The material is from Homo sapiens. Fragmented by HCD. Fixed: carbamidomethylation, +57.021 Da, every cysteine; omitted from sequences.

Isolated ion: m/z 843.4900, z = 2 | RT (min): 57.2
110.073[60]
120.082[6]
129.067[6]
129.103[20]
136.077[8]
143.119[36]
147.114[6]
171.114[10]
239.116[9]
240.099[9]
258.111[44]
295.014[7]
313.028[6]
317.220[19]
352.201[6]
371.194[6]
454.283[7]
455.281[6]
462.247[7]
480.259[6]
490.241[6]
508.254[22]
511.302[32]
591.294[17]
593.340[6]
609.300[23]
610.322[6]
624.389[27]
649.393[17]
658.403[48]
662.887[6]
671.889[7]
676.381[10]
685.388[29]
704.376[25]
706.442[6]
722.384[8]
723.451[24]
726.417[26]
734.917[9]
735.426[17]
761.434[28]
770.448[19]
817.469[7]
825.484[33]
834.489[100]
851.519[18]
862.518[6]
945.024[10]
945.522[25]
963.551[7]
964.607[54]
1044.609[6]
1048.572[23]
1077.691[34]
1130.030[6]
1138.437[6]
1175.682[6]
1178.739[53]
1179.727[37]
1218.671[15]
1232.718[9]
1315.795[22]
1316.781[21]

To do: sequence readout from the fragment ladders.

Neutral precursor mass: 1684.965 Da, from m/z 843.4900 at charge 2+.

y series from the C-terminal end, starting value H2O + H+ (19.018):
y1 147.114: +128.096 = K
y3 317.220: +170.106 = possibly A + V, or G + L/I
y4 454.283: +137.063 = H
y5 511.302: +57.019 = G
y6 624.389: +113.087 = L/I
y7 723.451: +99.062 = V
y8 851.519: +128.068 = Q
y9 964.607: +113.088 = L/I
y10 1077.691: +113.084 = L/I
y11 1178.739: +101.048 = T
y12 1315.795: +137.056 = H
Delta (MH+ - last y): 370.18 = an unassigned stretch

b series from the N-terminal end, starting value H+ (1.007):
b2 258.111: +257.104 = possibly A + W, or E + Q
b3 371.194: +113.083 = L/I
b4 508.254: +137.060 = H
b5 609.300: +101.046 = T
b6 722.384: +113.084 = L/I
b ion 1175.682: +453.298 = an unassigned stretch
b ion 1232.718: +57.036 = G

What the steps support is {257.104}LHTLLQVLGH{170.106}K; they leave the rest open. Any L could be I.

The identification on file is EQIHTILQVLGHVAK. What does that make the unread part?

EQ accounts for the 257.104 gap (calc. 257.101).
VA accounts for the 170.106 gap (calc. 170.106).
Whole peptide: calculated 1684.962 Da, measured 1684.965.

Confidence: fairly confident
Peak annotations:
m/z 110.07: immonium H
m/z 129.10: y1-H2O+
m/z 143.12: int(LG-CO)
m/z 147.11: y1+
m/z 171.11: int(LG)
m/z 239.12: int(HT)
m/z 240.10: b2-H2O+
m/z 258.11: b2+
m/z 317.22: y3+
m/z 352.20: int(IHT)
m/z 371.19: b3+
m/z 454.28: y4+
m/z 480.26: a4+
m/z 490.24: b4-H2O+
m/z 508.25: b4+
m/z 511.30: y5+
m/z 591.29: b5-H2O+
m/z 609.30: b5+
m/z 624.39: y6+
m/z 649.39: y12-H2O++
m/z 658.40: y12++
m/z 676.38: b12-H2O++
m/z 685.39: b12++
m/z 704.38: b6-H2O+
m/z 706.44: y7-NH3+
m/z 722.38: b6+
m/z 723.45: y7+
m/z 726.42: b13-NH3++
m/z 734.92: b13++
m/z 761.43: b14-H2O++
m/z 770.45: b14++
m/z 817.47: b7-H2O+
m/z 834.49: precursor-H2O++
m/z 851.52: y8+
m/z 945.52: b8-H2O+
m/z 963.55: b8+
m/z 964.61: y9+
m/z 1044.61: b9-H2O+
m/z 1077.69: y10+
m/z 1175.68: b10+
m/z 1178.74: y11+
m/z 1232.72: b11+
m/z 1315.80: y12+